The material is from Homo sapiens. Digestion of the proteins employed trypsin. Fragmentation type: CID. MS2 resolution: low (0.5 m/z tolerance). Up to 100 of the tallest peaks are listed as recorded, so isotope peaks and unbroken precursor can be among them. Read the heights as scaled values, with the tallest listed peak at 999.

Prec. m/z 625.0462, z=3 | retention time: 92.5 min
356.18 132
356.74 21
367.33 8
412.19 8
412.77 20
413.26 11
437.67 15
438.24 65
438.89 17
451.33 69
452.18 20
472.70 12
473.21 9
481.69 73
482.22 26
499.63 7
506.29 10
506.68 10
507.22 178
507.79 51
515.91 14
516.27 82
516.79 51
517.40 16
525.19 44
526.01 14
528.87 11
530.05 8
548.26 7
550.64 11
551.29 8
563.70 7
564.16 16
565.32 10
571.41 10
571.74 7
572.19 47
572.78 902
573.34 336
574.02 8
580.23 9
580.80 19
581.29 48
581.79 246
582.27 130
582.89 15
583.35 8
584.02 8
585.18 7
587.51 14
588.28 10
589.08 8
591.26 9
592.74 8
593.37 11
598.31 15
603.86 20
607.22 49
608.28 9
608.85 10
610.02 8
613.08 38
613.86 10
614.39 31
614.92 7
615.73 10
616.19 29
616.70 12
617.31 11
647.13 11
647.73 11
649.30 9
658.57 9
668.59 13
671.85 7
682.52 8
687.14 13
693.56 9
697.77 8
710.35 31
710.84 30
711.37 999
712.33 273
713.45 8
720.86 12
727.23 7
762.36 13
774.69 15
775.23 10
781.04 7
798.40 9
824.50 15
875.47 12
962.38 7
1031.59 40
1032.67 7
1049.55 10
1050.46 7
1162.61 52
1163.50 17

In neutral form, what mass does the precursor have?
It comes to 1872.117 Da, via (m/z − 1.00728) × 3.

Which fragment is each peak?
711.37 y3+, 572.78 b9-H2O++, 712.33 y3+ M+1, 581.79 b9++, 356.18 y3++, 516.27 b8-H2O++, 481.69 b7++, 451.33 y1+, 438.24 b6++, 1162.61 b9+, 525.19 b8++, 1031.59 b8-H2O+, 614.39 y2+, 412.77 y4++, 452.18 y1+ M+1, 1163.50 b9+ M+1, 1032.67 b8-H2O+ M+1

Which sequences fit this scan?
(tmtpro)-TSGIVLSSLPYK(tmtpro)
Posterior probability: 99%
Other possibilities: none

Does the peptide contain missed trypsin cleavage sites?
No.

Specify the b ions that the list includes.
b6, b7, b8 and b9.

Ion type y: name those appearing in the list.
y1, y2, y3 and y4.